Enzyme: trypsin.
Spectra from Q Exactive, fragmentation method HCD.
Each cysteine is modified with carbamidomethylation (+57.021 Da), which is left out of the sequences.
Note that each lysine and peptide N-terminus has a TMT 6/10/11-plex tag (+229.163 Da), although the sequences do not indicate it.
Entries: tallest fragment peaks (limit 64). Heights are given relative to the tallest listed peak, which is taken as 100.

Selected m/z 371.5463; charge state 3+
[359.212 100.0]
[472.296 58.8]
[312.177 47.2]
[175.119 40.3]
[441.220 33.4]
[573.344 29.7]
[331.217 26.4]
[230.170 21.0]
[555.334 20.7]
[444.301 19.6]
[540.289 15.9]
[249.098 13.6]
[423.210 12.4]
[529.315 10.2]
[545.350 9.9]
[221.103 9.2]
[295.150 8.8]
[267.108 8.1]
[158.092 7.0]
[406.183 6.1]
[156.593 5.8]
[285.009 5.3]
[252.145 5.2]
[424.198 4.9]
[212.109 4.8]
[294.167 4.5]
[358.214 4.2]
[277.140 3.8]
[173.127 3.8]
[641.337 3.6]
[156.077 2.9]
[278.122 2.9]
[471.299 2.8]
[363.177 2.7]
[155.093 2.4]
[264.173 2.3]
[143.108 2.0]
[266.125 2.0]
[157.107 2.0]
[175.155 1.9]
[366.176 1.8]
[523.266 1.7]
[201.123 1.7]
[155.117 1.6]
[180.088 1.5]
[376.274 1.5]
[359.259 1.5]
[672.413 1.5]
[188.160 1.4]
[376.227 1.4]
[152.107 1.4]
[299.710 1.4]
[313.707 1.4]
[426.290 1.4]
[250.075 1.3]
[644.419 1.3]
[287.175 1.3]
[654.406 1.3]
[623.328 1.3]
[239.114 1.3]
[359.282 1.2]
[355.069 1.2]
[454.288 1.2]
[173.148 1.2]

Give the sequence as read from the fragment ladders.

Given a precursor m/z of 371.5463 and a charge of 3+, the neutral mass equals 1111.617 Da.

Take water plus a proton (19.018) as the start and read the y series from the C-terminus:
y1 175.119: +156.101 = R
y2 312.177: +137.058 = H
y3 441.220: +129.043 = E
y4 540.289: +99.069 = V
y5 641.337: +101.048 = T
Remaining mass between the last y ion and MH+: 471.29 = a gap that could be E + L/I, after taking off the terminal +229.16

b ions in order from the N-terminus, measured from a proton (1.007):
b1 359.212: +358.205 = E with the terminal +229.16
b2 472.296: +113.084 = L/I
b3 573.344: +101.048 = T
b4 672.413: +99.069 = V
The last b ion falls 422.20 short of MH+ minus water, which corresponds to unidentified residues

Assigned peptide ELTVEHR, theoretical mass 1111.619 Da. The masses do not tell L from I, so that choice is not read from the ladders.

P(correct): 99%
Assigned peaks:
- y2++, 156.593
- y1-H2O, 157.107
- y1-NH3, 158.092
- int TV-CO, 173.127
- y1, 175.119
- int TV, 201.123
- y3-H2O++, 212.109
- intact tag, 230.170
- int EH-CO, 239.114
- int EH-H2O, 249.098
- y6+++, 252.145
- int EH, 267.108
- y2-H2O, 294.167
- y2-NH3, 295.150
- y2, 312.177
- a1, 331.217
- b1, 359.212
- int VEH, 366.176
- y3-H2O, 423.210
- y3-NH3, 424.198
- y3, 441.220
- a2, 444.301
- b2-H2O, 454.288
- b2, 472.296
- y4-NH3, 523.266
- y4, 540.289
- a3, 545.350
- b3-H2O, 555.334
- b3, 573.344
- y5-H2O, 623.328
- y5, 641.337
- a4, 644.419
- b4-H2O, 654.406
- b4, 672.413